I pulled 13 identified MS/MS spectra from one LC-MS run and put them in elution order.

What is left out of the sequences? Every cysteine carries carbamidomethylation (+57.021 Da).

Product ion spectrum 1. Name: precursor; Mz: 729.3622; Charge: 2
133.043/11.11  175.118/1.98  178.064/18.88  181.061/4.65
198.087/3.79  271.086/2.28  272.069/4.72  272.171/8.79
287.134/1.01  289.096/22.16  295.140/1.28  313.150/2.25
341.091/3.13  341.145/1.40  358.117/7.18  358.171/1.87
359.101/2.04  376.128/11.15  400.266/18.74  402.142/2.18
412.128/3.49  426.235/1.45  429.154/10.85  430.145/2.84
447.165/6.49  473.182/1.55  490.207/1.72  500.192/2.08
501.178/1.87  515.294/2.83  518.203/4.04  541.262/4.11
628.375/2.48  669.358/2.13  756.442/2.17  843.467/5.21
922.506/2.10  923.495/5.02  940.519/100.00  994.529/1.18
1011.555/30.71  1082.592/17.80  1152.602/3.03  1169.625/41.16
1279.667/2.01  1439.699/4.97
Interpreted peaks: y1 175.118 | y2 272.171 | y3 400.266 | y4 515.294 | y5 628.375 | y7 843.467 | y8 940.519 | y9 1011.555 | y10 1082.592 | y11 1169.625 | b2 289.096 | b3 376.128 | b4 447.165 | b5 518.203 | y8-H2O 922.506 | y8-NH3 923.495 | y9-NH3 994.529 | y11-NH3 1152.602 | y12-H2O 1279.667 | b2-H2O 271.086 | b2-NH3 272.069 | b3-H2O 358.117 | b3-NH3 359.101 | b4-H2O 429.154 | b5-H2O 500.192 | b5-NH3 501.178 | a1 133.043 | a5 490.207 | int(QSA) 287.134 | int(PSQ-H2O) 295.140 | int(PSQ) 313.150 | int(QSAA) 358.171 | int(PSQL) 426.235 | int(PSQLD) 541.262 | int(PSQLDK) 669.358
ID: CQSAAPSQLDKPR, 99%
Stretches of unproven order: C1-Q2, S7-Q8

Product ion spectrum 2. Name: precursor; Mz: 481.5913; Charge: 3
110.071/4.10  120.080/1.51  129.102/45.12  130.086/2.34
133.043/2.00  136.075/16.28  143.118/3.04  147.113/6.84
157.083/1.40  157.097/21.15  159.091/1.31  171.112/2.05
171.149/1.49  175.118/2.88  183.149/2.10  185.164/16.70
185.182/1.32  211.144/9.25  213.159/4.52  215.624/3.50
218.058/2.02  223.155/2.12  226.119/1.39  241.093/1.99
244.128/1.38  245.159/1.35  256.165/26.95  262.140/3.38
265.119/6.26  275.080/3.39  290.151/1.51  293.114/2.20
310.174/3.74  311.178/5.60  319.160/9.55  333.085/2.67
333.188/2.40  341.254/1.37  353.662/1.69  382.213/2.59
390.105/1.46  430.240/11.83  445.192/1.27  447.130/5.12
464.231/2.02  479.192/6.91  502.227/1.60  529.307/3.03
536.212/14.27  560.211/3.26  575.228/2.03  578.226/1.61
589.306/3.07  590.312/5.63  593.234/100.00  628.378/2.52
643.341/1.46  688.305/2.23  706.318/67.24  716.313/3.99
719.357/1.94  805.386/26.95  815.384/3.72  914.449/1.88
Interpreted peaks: y1 175.118 | y3 333.188 | y4 430.240 | y4++ 215.624 | y5 529.307 | y6 628.378 | b7 716.313 | b8 815.384 | b9 914.449 | b2-NH3 226.119
ID: KNEESGAVVVPGTR, 90%
Stretches of unproven order: K1-A7, G12-T13

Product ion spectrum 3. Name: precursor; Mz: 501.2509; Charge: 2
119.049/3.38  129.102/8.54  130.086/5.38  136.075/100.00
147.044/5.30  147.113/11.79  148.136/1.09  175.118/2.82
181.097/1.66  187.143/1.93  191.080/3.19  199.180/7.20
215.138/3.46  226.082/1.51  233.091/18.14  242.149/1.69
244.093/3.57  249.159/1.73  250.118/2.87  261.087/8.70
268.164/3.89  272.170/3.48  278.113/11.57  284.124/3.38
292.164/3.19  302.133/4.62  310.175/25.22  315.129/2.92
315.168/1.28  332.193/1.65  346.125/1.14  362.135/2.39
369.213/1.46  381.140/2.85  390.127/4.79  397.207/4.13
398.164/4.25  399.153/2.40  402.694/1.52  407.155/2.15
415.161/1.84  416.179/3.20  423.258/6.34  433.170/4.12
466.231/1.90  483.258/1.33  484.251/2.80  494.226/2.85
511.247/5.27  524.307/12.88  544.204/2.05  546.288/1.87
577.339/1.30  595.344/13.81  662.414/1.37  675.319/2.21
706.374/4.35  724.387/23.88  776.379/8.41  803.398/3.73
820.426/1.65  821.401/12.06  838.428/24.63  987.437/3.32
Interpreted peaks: y1 147.113 | y2 310.175 | y3 423.258 | y4 524.307 | y5 595.344 | y6 724.387 | y7 838.428 | b2 278.113 | b3 407.155 | y1-H2O 129.102 | y1-NH3 130.086 | y2-H2O 292.164 | y5-H2O 577.339 | y6-H2O 706.374 | y7-H2O 820.426 | y7-NH3 821.401 | b2-NH3 261.087 | b3-NH3 390.127 | a2 250.118 | int(TL-CO) 187.143 | int(TL) 215.138 | int(NE-H2O) 226.082 | int(NE) 244.093 | int(EAT-H2O) 284.124 | int(EAT) 302.133 | int(NEA) 315.129 | int(NEAT) 416.179 | immonium Y 136.075
ID: YNEATLYK, 99%
Stretches of unproven order: none

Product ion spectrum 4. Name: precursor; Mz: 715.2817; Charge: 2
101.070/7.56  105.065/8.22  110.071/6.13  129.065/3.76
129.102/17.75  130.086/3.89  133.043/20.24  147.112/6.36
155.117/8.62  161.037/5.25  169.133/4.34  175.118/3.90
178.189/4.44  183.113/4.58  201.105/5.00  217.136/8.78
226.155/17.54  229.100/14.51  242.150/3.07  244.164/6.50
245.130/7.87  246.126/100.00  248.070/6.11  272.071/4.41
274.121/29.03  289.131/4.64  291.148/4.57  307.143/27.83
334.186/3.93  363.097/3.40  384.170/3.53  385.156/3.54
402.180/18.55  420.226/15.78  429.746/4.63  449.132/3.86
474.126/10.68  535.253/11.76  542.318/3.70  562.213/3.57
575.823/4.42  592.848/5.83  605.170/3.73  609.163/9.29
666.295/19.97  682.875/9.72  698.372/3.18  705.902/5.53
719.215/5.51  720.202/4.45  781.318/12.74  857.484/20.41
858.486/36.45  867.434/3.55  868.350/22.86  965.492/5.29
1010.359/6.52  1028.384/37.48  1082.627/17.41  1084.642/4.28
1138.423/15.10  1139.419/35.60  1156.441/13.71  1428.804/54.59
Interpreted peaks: y1 147.112 | y2 307.143 | y3 420.226 | y4 535.253 | y5 666.295 | y6 781.318 | y7 868.350 | y8 1028.384 | y9 1156.441 | b2 274.121 | b3 402.180 | b4 562.213 | y1-H2O 129.102 | y1-NH3 130.086 | y2-H2O 289.131 | y8-H2O 1010.359 | y9-H2O 1138.423 | y9-NH3 1139.419 | b3-H2O 384.170 | b3-NH3 385.156 | a1 133.043 | a2 246.126 | int(LQ) 242.150 | int(CS) 248.070 | int(CSD) 363.097 | int(SDMD) 449.132 | immonium Q 101.070
ID: CLQCSDMDLCK, 99%
Stretches of unproven order: C1-L2

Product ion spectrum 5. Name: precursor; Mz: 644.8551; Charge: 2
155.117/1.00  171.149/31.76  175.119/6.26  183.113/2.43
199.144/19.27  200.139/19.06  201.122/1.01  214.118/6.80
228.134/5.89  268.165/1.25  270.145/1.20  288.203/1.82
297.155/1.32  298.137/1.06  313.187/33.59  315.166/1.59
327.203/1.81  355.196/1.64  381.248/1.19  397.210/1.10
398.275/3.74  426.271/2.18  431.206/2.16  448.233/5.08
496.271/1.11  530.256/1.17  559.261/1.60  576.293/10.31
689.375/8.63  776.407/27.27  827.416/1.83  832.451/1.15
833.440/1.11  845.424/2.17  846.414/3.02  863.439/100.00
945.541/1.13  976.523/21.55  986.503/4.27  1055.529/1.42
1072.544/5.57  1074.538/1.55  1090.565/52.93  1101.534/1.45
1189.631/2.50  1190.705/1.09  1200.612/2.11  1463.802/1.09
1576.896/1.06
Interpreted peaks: y1 175.119 | y2 288.203 | y3 448.233 | y4 576.293 | y5 689.375 | y6 776.407 | y7 863.439 | y8 976.523 | y9 1090.565 | y10 1189.631 | b2 199.144 | b3 313.187 | b4 426.271 | y3-NH3 431.206 | y4-NH3 559.261 | y7-H2O 845.424 | y7-NH3 846.414 | b5-NH3 496.271 | a2 171.149 | a4 398.275 | int(IS-H2O) 183.113 | int(NI-CO) 200.139 | int(IS) 201.122 | int(VN) 214.118 | int(NI) 228.134 | int(NIS-H2O) 297.155 | int(NIS) 315.166 | int(VNI) 327.203
ID: VVNISSLQCLR, 99%
Stretches of unproven order: none

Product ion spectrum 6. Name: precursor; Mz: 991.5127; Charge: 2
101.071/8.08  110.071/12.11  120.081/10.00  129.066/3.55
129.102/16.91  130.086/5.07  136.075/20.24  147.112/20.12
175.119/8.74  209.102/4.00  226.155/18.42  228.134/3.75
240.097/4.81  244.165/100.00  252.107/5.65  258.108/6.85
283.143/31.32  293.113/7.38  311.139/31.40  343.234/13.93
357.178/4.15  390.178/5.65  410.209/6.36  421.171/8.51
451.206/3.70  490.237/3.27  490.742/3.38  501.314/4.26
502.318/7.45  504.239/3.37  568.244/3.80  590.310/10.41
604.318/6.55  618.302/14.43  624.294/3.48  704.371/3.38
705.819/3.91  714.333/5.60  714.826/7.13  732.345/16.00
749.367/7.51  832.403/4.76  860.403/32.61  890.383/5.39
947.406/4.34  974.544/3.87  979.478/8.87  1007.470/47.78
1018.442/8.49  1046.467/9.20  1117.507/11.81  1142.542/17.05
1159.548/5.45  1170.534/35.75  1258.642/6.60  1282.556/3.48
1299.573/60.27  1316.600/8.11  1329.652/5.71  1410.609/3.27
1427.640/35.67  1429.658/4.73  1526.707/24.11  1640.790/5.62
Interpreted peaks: y1 147.112 | y2 244.165 | y3 343.234 | b2 311.139 | b3 410.209 | b5 618.302 | b6 732.345 | b7 860.403 | b8 1007.470 | b8++ 504.239 | b9 1170.534 | b10 1299.573 | b11 1427.640 | b12 1526.707 | y1-H2O 129.102 | y1-NH3 130.086 | y2-H2O 226.155 | b10-NH3 1282.556 | b11-NH3 1410.609 | a2 283.143 | a5 590.310 | a7 832.403 | a8 979.478 | a9 1142.542 | int(AH) 209.102 | int(QV) 228.134 | int(EQ-H2O) 240.097 | int(HN) 252.107 | int(EQ) 258.108 | int(YE) 293.113 | int(EQV) 357.178 | int(NQF) 390.178 | int(YEQ) 421.171 | int(AHNQ) 451.206 | immonium Q 101.071 | immonium H 110.071 | immonium F 120.081 | immonium Y 136.075
ID: FYVAHNQFYEQVLVPK, 99%
Stretches of unproven order: F1-Y2, A4-H5

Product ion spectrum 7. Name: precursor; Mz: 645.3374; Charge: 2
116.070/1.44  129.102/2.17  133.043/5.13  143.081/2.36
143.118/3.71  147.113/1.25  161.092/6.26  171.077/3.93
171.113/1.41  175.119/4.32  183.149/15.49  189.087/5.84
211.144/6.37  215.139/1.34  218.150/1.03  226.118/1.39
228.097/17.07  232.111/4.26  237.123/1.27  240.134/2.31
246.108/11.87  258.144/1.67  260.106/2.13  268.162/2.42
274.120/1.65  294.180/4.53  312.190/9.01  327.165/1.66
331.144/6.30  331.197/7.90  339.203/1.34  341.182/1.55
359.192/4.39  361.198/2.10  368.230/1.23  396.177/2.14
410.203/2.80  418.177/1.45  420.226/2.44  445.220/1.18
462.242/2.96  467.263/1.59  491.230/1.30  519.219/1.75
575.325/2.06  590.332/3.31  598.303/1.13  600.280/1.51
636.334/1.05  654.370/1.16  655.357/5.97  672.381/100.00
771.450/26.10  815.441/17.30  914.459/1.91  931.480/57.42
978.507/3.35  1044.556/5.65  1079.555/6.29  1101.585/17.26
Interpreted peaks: y1 175.119 | y2 361.198 | y3 462.242 | y4 575.325 | y5 672.381 | y6 771.450 | y7 931.480 | y8 1044.556 | y9 1101.585 | b2 189.087 | b3 246.108 | b4 359.192 | b5 519.219 | y3-NH3 445.220 | y5-H2O 654.370 | y5-NH3 655.357 | y7-NH3 914.459 | b2-H2O 171.077 | b3-H2O 228.097 | b4-H2O 341.182 | b6-H2O 600.280 | a2 161.092 | a4 331.197 | a5 491.230 | parent-H2O++ 636.334 | int(GL-CO) 143.118 | int(GL) 171.113 | int(PL-CO) 183.149 | int(PL) 211.144 | int(LT) 215.139 | int(CV-CO) 232.111 | int(SGL-H2O) 240.134 | int(SGL) 258.144 | int(CV) 260.106 | int(LC) 274.120 | int(PLT-H2O) 294.180 | int(PLT) 312.190 | int(GLC) 331.144 | int(SGLC) 418.177 | immonium C(cam) 133.043
ID: TSGLCVPLTWR, 99%
Stretches of unproven order: T1-S2

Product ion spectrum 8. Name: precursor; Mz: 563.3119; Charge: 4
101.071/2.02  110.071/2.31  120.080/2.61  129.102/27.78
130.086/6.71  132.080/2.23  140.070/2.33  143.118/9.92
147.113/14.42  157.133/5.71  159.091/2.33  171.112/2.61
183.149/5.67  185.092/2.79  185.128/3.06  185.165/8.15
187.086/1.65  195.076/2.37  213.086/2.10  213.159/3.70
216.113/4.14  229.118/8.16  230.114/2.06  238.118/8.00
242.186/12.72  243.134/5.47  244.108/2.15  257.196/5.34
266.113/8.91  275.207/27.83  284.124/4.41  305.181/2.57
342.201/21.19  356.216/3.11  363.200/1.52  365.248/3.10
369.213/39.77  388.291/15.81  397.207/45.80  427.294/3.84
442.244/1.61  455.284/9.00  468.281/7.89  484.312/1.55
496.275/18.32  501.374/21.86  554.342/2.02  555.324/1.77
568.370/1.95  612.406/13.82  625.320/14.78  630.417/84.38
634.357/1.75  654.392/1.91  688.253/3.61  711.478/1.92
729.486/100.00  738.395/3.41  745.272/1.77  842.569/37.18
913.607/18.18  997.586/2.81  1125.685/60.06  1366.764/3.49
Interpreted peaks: y1 147.113 | y3 305.181 | y4 442.244 | y5 555.324 | y6 654.392 | y12++ 634.357 | y13 1366.764 | b2 171.112 | y1-H2O 129.102 | y1-NH3 130.086 | a2 143.118 | immonium Q 101.071 | immonium H 110.071 | immonium W 159.091
ID: AVGWGATQLVEAADKVVLHTGK, 90%
Stretches of unproven order: A1-V2, G3-L9, E11-V16, T20-G21

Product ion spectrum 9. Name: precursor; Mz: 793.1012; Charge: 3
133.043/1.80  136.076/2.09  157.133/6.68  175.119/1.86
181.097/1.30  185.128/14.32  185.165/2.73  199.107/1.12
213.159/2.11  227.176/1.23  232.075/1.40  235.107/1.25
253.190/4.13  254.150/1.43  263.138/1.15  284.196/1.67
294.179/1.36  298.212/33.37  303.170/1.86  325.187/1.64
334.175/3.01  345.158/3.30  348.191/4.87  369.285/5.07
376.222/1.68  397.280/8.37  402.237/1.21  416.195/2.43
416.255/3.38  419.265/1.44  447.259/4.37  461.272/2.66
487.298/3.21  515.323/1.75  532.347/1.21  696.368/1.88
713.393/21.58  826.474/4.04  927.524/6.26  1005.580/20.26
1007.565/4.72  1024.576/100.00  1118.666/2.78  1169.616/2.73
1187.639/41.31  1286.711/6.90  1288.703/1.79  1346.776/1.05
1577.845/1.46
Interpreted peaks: y1 175.119 | y8 1005.580 | y9 1118.666 | y11 1346.776 | b2 185.128 | b3 345.158 | b4 416.195 | a2 157.133 | immonium C(cam) 133.043
ID: ALCAIASLGSSDLLPQEHILLR, 90%
Stretches of unproven order: A1-L2, I5-S11, D12-L13, P15-L21

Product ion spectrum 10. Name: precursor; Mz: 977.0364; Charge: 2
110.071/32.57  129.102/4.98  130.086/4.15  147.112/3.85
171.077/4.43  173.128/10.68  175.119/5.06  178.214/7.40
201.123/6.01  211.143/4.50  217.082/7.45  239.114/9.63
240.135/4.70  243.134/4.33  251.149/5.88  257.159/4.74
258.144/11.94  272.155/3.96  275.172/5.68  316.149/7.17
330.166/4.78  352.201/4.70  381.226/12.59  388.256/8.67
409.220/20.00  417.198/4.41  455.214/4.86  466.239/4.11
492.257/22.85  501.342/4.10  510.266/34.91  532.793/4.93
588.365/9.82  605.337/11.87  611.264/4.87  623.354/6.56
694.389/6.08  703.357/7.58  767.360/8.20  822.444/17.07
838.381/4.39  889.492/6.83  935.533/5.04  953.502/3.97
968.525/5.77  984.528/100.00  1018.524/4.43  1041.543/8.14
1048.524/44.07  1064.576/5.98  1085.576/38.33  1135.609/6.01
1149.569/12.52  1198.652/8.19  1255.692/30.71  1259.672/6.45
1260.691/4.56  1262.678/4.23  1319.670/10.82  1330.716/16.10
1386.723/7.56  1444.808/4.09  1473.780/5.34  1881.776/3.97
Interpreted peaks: y1 147.112 | y2 275.172 | y3 388.256 | y4 501.342 | y5 588.365 | y8 889.492 | y9 1018.524 | y12 1259.672 | y13 1330.716 | b3 272.155 | b4 409.220 | b5 510.266 | b6 623.354 | b7 694.389 | b9 822.444 | b10 935.533 | b11 1064.576 | b11++ 532.793 | b12 1135.609 | y1-H2O 129.102 | y1-NH3 130.086 | y2-H2O 257.159 | y2-NH3 258.144 | b5-H2O 492.257 | b6-H2O 605.337 | a4 381.226 | parent-NH3++ 968.525 | int(ESL) 330.166 | immonium H 110.071
ID: SALHTIAGALEATESLLQK, 99%
Stretches of unproven order: S1-L3, G8-A9, T13-E14

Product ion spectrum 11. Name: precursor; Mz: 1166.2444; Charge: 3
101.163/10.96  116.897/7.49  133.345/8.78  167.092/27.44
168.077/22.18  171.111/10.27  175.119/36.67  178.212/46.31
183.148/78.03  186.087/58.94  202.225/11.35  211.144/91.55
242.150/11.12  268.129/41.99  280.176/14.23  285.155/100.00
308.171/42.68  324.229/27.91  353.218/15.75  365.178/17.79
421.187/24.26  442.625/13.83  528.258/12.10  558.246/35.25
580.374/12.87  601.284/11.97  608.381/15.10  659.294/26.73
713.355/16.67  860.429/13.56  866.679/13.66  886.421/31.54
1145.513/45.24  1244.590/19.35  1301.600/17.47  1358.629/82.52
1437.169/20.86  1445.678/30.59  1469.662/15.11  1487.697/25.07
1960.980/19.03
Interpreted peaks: y1 175.119 | y3 421.187 | y4 558.246 | y5 659.294 | y7 886.421 | y9 1145.513 | y10 1244.590 | y11 1301.600 | y12 1358.629 | b2 186.087 | b3 285.155 | b6 608.381 | y13-NH3 1469.662 | b2-H2O 168.077 | b3-NH3 268.129 | b4-NH3 365.178 | int(GL) 171.111 | int(PI-CO) 183.148 | int(PI) 211.144 | int(PII) 324.229
ID: QGVPIIPFGTGTGLEGGVCAVQGGVCVNLTHMDR, 90%
Stretches of unproven order: Q1-G2, P4-I6, P7-Q22, C26-V27, N28-L29, M32-D33

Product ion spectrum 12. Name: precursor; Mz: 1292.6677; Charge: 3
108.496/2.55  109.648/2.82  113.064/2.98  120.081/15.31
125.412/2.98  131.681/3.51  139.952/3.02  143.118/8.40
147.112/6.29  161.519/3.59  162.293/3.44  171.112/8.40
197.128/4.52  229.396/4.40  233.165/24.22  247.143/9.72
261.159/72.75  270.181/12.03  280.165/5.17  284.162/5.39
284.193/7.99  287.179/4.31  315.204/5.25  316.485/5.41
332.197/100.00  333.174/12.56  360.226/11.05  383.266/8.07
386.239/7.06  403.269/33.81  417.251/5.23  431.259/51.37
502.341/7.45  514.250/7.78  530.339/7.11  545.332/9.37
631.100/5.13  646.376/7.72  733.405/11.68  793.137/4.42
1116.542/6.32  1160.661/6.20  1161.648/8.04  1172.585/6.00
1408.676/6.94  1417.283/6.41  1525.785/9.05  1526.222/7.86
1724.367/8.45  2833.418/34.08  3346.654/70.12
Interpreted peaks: y1 147.112 | y3 333.174 | y5 545.332 | y6 646.376 | y7 733.405 | y12 1160.661 | y28 2833.418 | y33 3346.654 | b2 261.159 | b3 332.197 | b4 431.259 | b5 530.339 | y28-NH3++ 1408.676 | a2 233.165 | a4 403.269 | a5 502.341 | int(AV-CO) 143.118 | int(AV) 171.112 | int(VP) 197.128 | int(AVV) 270.181 | int(VPS) 284.162 | int(LAVV) 383.266 | int(PSLTD) 514.250 | immonium F 120.081
ID: FLAVVPSLTDSSESVSGQRPNTSVEQGSGLLSTLVGEK, 90%
Stretches of unproven order: F1-L2, P6-D10, S11-Q26, G27-L31, L34-V35, G36-E37

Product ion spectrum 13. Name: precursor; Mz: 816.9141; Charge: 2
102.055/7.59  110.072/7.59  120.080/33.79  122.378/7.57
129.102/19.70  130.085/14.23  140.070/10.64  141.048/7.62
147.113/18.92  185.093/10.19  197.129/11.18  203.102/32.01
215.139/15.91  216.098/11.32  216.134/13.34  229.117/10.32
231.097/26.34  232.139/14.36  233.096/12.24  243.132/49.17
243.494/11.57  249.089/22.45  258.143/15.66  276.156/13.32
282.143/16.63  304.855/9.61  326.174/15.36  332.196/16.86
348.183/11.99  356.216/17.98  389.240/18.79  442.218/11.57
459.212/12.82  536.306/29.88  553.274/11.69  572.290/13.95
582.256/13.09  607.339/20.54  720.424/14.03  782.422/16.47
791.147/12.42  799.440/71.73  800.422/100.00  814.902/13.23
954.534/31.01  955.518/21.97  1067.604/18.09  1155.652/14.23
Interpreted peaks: y1 147.113 | y2 276.156 | y3 389.240 | y4 536.306 | y5 607.339 | y6 720.424 | y8 954.534 | y9 1067.604 | b2 231.097 | y1-H2O 129.102 | y1-NH3 130.085 | y2-H2O 258.143 | a2 203.102 | int(FLA) 332.196 | immonium E 102.055 | immonium F 120.080
ID: TEM[Oxidation]TSLSFLAFLEK, 99%
Stretches of unproven order: T1-E2, M3-S5, S7-F8

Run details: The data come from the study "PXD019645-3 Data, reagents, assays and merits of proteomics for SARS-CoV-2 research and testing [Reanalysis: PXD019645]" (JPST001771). Sample conditions: material: cells. Proteins were subjected to digestion with trypsin. What were the spectra measured on? Orbitrap Fusion Lumos.